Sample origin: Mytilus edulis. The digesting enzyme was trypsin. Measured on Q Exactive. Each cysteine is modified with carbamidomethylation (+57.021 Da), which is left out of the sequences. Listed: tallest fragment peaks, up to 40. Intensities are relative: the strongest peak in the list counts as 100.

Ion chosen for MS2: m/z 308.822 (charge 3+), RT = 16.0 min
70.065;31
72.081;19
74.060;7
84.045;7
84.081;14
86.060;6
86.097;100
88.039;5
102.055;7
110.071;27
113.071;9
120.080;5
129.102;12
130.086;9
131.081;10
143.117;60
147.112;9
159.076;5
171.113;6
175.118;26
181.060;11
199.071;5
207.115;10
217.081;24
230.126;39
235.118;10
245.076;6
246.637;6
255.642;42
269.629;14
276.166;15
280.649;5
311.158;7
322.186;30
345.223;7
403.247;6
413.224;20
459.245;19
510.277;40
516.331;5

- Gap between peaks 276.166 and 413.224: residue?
  The observed gap, 137.058, agrees with the residue mass of histidine (H), 137.059.

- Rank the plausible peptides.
  GLDEPHTR
ID confidence: near certain, 98%

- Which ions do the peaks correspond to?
  - 70.07: P immonium
- 74.06: T immonium
- 84.05: E-H2O immonium
- 86.10: L/I immonium
- 88.04: D immonium
- 102.06: E immonium
- 110.07: H immonium
- 143.12: a2
- 171.11: b2
- 175.12: y1
- 207.12: y3 2+
- 217.08: int DE-CO
- 235.12: int PH
- 245.08: int DE
- 246.64: y4-H2O 2+
- 255.64: y4 2+
- 276.17: y2
- 311.16: y5-H2O 2+
- 413.22: y3
- 510.28: y4

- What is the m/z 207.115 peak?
  The signal at m/z 207.115 corresponds to y3 2+, namely the last 3 residues (HTR), charge 2+.